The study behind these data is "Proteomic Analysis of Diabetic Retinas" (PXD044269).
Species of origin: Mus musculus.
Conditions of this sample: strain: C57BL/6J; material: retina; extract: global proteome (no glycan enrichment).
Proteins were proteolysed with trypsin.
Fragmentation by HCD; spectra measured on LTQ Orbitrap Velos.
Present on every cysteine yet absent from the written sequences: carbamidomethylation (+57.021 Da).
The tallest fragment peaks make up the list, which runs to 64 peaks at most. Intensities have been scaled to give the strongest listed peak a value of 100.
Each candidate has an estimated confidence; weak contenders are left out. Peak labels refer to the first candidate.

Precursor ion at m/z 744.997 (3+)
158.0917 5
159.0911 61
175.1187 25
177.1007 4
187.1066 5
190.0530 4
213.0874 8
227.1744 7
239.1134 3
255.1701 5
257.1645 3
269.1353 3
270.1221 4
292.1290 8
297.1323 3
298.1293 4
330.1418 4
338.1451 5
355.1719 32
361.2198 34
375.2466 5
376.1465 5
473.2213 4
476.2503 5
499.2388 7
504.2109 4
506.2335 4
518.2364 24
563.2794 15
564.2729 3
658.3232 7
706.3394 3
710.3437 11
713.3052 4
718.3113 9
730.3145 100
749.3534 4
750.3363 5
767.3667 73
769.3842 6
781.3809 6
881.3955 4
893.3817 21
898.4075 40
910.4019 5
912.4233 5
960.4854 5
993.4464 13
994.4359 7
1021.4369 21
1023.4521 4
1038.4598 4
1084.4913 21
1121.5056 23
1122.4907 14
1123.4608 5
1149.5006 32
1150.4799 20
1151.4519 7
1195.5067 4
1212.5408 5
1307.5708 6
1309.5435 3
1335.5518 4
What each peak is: 175.1187 y1+ | 361.2198 y3+ | 476.2503 y4+ | 563.2794 y5+ | 710.3437 y6+ | 767.3667 y7+ | 898.4075 y8+ | 1084.4913 y9+ | 1212.5408 y10+ | 355.1719 b3+ | 518.2364 b4+ | 730.3145 b6+ | 893.3817 b7+ | 1021.4369 b8+ | 1149.5006 b9+ | 158.0917 y1-NH3+ | 257.1645 y2-NH3+ | 749.3534 y7-H2O+ | 750.3363 y7-NH3+ | 1195.5067 y10-NH3+ | 338.1451 b3-NH3+ | 993.4464 a8+ | 1121.5056 a9+ | 187.1066 internal-SV | 213.0874 internal-PD | 292.1290 internal-YQ | 504.2109 internal-PDYQ | 159.0911 imm. W
Possible sequences:
#1 (+26)-RGDYPDYQQWMGFSDSVR [0.85]
PTMs: an acetaldehyde adduct on the N-terminus; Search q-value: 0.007; Order not fixed by the main ion series: R1-D3, P5-D6, S16-V17